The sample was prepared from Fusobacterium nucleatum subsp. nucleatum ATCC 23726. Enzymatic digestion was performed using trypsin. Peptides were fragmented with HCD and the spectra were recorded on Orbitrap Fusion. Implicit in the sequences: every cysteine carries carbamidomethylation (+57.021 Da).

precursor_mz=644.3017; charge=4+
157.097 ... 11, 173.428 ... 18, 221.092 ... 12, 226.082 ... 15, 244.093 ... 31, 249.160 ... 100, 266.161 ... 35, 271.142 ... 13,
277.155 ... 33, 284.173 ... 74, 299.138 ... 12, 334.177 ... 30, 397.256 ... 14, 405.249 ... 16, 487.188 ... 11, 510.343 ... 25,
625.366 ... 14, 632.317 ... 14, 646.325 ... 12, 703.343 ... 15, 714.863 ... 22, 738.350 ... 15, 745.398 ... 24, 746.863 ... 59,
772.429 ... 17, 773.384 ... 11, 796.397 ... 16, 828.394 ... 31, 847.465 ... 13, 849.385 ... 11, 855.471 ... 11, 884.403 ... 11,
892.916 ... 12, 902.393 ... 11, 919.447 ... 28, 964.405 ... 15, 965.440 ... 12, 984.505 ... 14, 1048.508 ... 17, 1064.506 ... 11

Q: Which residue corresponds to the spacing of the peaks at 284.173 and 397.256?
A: For a gap of 113.083, the match is leucine or isoleucine (L/I), with residue mass 113.084.

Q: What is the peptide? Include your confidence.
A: LYGVNENEYSNDKEM[Oxidation]FDLIHK (prob. 99%)

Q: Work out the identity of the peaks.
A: 157.097 (internal GV), 221.092 (internal YG), 226.082 (internal NE-H2O), 244.093 (internal NE), 249.160 (a2+), 266.161 (y2-H2O+), 271.142 (internal GVN), 277.155 (b2+), 284.173 (y2+), 334.177 (b3+), 397.256 (y3+), 510.343 (y4+), 625.366 (y5+), 646.325 (y10++), 703.343 (y11++), 714.863 (y12-CH4SO++), 738.350 (y12-NH3++), 746.863 (y12++), 772.429 (y6+), 796.397 (y13-CH4SO++), 828.394 (y13++), 855.471 (y7-CH4SO+), 884.403 (y14-NH3++), 892.916 (y14++), 902.393 (b8-NH3+), 1048.508 (y8+)

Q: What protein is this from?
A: Fructose-bisphosphate aldolase class 1 (fda, Q8RGH3), residues 31 to 51.

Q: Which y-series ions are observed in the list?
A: y2, y3, y4, y5, y6, y8, y10, y11, y12, y13 and y14.

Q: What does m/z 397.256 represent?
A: m/z 397.256 corresponds to y3+, i.e. the last 3 residues (IHK), charge 1+.